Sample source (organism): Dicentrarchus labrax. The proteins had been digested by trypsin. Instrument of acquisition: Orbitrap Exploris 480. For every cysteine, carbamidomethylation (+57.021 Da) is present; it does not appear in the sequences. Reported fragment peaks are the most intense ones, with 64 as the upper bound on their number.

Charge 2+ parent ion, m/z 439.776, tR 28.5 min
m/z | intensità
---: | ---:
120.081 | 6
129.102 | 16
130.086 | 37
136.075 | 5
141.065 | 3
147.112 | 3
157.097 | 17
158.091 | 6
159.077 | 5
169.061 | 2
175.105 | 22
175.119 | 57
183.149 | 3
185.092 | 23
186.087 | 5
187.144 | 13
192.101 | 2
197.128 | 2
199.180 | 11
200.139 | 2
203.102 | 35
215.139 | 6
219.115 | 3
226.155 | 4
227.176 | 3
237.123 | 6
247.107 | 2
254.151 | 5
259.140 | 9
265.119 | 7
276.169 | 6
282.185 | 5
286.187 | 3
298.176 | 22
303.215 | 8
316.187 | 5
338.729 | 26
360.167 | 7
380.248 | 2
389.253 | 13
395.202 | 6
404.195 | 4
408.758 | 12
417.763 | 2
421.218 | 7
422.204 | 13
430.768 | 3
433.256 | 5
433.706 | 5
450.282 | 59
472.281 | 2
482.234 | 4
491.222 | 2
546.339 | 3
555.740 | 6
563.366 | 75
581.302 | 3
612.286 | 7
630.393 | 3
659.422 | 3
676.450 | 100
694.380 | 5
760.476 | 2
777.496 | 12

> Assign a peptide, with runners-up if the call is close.
TTLIFKR (confidence 99%)

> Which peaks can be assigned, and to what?
immonium F 120.081, y1-17 158.091, a2 175.105, y1 175.119, b2-18 185.092, int(TL-28) 187.144, int(TL-18) 197.128, int(LI-28) 199.180, b2 203.102, int(TL) 215.139, int(LI) 227.176, int(FK) 276.169, y4^2 282.185, y2-17 286.187, b3-18 298.176, y2 303.215, b3 316.187, y5^2 338.729, y6-18^2 380.248, y6^2 389.253, p-18^2 430.768, y3-17 433.256, y3 450.282, y4-17 546.339, y4 563.366, y5-17 659.422, y5 676.450, y6-17 760.476, y6 777.496

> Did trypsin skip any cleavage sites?
The enzyme failed to cut after K6, giving a count of 1.

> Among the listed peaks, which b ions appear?
b2 and b3.